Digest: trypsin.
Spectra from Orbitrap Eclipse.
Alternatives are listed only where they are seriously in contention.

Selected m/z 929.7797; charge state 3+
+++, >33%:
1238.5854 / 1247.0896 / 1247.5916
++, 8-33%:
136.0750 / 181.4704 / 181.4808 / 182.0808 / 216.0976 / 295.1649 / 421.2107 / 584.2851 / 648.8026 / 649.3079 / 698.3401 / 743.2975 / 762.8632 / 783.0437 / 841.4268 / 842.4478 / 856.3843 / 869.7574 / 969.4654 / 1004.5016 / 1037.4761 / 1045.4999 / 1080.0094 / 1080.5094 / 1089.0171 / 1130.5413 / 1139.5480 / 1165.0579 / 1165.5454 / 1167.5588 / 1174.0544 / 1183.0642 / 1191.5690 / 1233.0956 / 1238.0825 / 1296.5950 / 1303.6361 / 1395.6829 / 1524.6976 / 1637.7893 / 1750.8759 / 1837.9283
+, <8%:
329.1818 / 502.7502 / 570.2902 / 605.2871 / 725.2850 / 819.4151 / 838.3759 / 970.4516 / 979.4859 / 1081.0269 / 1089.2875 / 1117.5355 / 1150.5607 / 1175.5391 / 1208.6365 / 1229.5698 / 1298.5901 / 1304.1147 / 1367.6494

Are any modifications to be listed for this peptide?
No, none.

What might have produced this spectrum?
GRWPGSSLYYEVEILSHDSTSQLY, 0.99

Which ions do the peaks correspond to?
- 136.0750: immonium Y
- 182.0808: y1
- 216.0976: int SQ
- 295.1649: y2
- 329.1818: int SQL
- 502.7502: b9(2+)
- 584.2851: b10(2+)
- 648.8026: b11(2+)
- 698.3401: y6
- 762.8632: b13(2+)
- 819.4151: b14(2+)
- 841.4268: b8
- 979.4859: b17-NH3(2+)
- 1004.5016: b9
- 1045.4999: b18(2+)
- 1080.0094: b19-H2O(2+)
- 1080.5094: b19-NH3(2+)
- 1089.0171: b19(2+)
- 1117.5355: y19(2+)
- 1130.5413: b20-H2O(2+)
- 1139.5480: b20(2+)
- 1167.5588: b10
- 1174.0544: b21-H2O(2+)
- 1183.0642: b21(2+)
- 1238.0825: b22-H2O(2+)
- 1238.5854: b22-NH3(2+)
- 1247.0896: b22(2+)
- 1247.5916: b22(2+)+i
- 1296.5950: b11
- 1303.6361: b23(2+)
- 1395.6829: b12
- 1524.6976: b13
- 1637.7893: b14
- 1750.8759: b15
- 1837.9283: b16

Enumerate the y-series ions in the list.
y1, y2, y6 and y19.

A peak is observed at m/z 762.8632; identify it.
Ion: b13(2+). m/z: 762.8632. Corresponds to the first 13 residues (GRWPGSSLYYEVE), charge 2+.